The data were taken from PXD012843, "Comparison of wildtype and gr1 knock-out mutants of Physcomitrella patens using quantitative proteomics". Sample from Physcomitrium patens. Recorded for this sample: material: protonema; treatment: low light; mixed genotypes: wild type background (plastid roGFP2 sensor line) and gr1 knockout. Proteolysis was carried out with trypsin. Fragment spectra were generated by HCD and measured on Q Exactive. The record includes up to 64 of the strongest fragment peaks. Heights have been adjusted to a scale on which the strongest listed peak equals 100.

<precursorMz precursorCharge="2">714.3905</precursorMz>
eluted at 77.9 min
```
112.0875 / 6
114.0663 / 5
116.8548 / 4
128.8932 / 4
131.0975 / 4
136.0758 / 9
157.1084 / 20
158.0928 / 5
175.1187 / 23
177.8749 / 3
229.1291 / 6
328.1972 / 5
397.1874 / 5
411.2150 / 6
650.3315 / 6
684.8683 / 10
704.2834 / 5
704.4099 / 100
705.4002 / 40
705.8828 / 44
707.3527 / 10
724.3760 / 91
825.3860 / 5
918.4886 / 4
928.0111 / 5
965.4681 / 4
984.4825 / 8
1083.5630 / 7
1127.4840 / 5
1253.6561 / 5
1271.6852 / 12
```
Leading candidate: RPAANVDPYVVAR
Certainty: confident, 99%
PTMs: none; Theoretical neutral mass: 1426.7681 Da; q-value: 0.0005; Observed mass: 1426.766 Da; Order taken from the database: P2-N5, V6-D7, V11-A12
Explained peaks:
y1: 175.12
y6: 704.41
y8: 918.49
y12: 1271.69
b7: 724.38
b8++: 411.22
b9: 984.48
b10: 1083.56
b12: 1253.66
y1-H2O: 157.11
y1-NH3: 158.09
y2-NH3: 229.13
y3-NH3: 328.20
b7-NH3: 707.35
precursor-NH3++: 705.88
Imm-R-NH3: 112.09
Imm-Y: 136.08